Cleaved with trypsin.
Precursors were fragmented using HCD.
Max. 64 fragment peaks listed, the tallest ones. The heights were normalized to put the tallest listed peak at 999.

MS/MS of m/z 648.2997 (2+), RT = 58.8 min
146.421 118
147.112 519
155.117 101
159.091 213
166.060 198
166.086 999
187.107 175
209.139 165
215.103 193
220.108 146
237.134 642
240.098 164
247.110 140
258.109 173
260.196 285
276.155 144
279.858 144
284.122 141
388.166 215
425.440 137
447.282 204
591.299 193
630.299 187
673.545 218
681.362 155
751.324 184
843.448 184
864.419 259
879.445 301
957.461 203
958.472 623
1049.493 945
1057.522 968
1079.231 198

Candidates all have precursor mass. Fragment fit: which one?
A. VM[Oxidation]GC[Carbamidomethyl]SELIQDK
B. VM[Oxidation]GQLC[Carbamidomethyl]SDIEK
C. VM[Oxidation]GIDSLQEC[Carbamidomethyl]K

B fits best. The number of matched b and y ions is 3 for A, 7 for B and 3 for C.

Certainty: firm
What each peak is: 1049.493 [y9], 147.112 [y1], 864.419 [y7], 591.299 [y5], 751.324 [y6], 276.155 [y2], 247.110 [b2]